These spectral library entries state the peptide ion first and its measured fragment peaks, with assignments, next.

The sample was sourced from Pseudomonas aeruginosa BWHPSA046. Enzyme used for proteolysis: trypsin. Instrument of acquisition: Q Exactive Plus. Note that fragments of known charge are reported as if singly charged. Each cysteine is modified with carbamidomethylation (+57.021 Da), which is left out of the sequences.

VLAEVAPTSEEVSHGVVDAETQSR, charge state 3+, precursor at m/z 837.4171
175.119,"43" <y1>|185.129,"26" <int(LA)>|185.164,"152" <a2>|201.087,"52" <int(AE)>|213.159,"183" <b2>|261.157,"39"|284.197,"51" <b3>|300.155,"85" <int(AEV)>|314.172,"36" <int(LAE)>|413.241,"84" <b4>
447.220,"35"|468.183,"118"|484.275,"40"|553.262,"26"|581.266,"57"|643.301,"49" <y12²⁺>|689.324,"29"|691.338,"81" <y6>|762.305,"108"|766.377,"34"
802.402,"27"|806.370,"27" <y7>|905.440,"32" <y8>|916.428,"24"|929.504,"23"|955.452,"35" <y18-H2O²⁺>|1004.474,"26"|1061.521,"122" <y10>|1092.562,"121"|1198.588,"42" <y11>
1205.661,"37"|1285.610,"81" <y12>|1343.712,"22"|1353.596,"50"|1673.807,"642"|1927.899,"1000" <y18>|1998.932,"527" <y19>|2098.005,"208" <y20>|2227.039,"83" <y21>|2298.090,"296" <y22>
Probability: 99%

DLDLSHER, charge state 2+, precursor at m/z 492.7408
72.082,"36"|84.082,"20"|86.097,"246" <L/I immonium>|88.040,"66" <a1>|91.058,"57"|101.072,"17"|110.072,"43" <H immonium>|127.087,"29"|129.103,"21"|136.076,"34"
141.102,"22"|175.119,"118" <y1>|183.113,"33"|200.103,"16"|201.123,"1000" <a2>|207.113,"17"|224.175,"61"|229.118,"288" <b2>|242.150,"15"|264.630,"37" <y4²⁺>
304.161,"47" <y2>|344.145,"258" <b3>|420.992,"32"|421.993,"95"|428.263,"40"|440.220,"44"|441.220,"121" <y3>|475.002,"17"|483.739,"29" <p-H2O²⁺>|484.233,"18"
511.223,"15" <y4-NH3>|528.252,"467" <y4>|624.308,"15" <y5-NH3>|641.336,"398" <y5>|738.352,"22" <y6-H2O>|739.339,"31" <y6-NH3>|756.363,"842" <y6>|869.448,"85" <y7>|879.420,"19"|984.470,"182" <p>
Probability: 99%

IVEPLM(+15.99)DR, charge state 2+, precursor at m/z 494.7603
69.071,"19"|70.066,"53" <P immonium>|72.081,"81" <V immonium>|84.081,"27"|86.097,"1000" <L/I immonium>|101.071,"25"|102.055,"27" <E immonium>|127.087,"33"|129.102,"28"|136.076,"28"
145.097,"23"|175.119,"95" <y1>|185.165,"407" <a2>|199.180,"379"|201.123,"37" <int(VE-CO)>|213.160,"224" <b2>|227.175,"151"|229.118,"34" <int(VE)>|272.171,"19"|290.145,"30" <y2>
336.194,"20"|342.199,"28" <b3>|431.235,"24"|437.179,"36" <y3>|447.255,"49"|550.263,"45" <y4>|583.318,"186" <y5-CH4SO>|616.297,"30"|647.317,"427" <y5>|649.315,"149"
671.380,"38"|694.348,"84"|712.362,"152" <y6-CH4SO>|744.384,"18"|758.351,"26" <y6-H2O>|762.398,"418"|776.359,"232" <y6>|811.427,"28" <y7-CH4SO>|875.452,"59"|876.438,"21"
Probability: 99%

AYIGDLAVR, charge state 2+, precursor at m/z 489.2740
70.066,"99"|72.082,"282" <V immonium>|73.048,"54"|74.061,"42"|84.081,"60"|86.097,"621" <L/I immonium>|91.058,"196"|101.072,"30"|102.056,"35"|106.051,"38"
110.072,"37"|120.081,"110"|127.087,"106"|129.102,"81"|136.076,"291" <Y immonium>|167.056,"135"|171.113,"29" <int(IG)>|175.119,"110" <y1>|187.144,"73"|199.181,"55"
201.124,"39"|207.113,"534" <a2>|227.176,"50"|235.107,"248" <b2>|249.160,"31"|298.680,"51"|330.168,"33"|345.227,"32" <y3>|400.984,"170"|402.247,"28"
418.995,"1000"|458.309,"194" <y4>|573.338,"78" <y5>|596.350,"171"|607.323,"28"|620.350,"69"|630.357,"582" <y6>|743.441,"481" <y7>|750.421,"58"|810.446,"52"
Probability: 99%

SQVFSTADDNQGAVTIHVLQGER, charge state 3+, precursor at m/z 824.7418
175.120,"117" <y1>|181.062,"57"|210.121,"47"|216.098,"1000" <b2>|220.221,"52"|279.305,"47"|289.250,"68"|292.132,"51"|315.165,"424" <b3>|361.184,"102" <y3>
602.327,"149" <y5>|643.097,"65"|701.402,"207" <y6>|793.351,"299"|794.337,"70"|804.966,"102"|838.452,"340" <y7>|876.436,"138" <y16²⁺>|952.547,"79"|1005.979,"74" <y19²⁺>
1006.501,"173"|1052.585,"400" <y9>|1070.503,"70"|1079.521,"205" <y20²⁺>|1080.035,"280"|1122.516,"76"|1129.571,"167"|1224.584,"66"|1279.710,"170" <y12>|1822.902,"275" <y17>
1923.944,"201" <y18>
Probability: 99%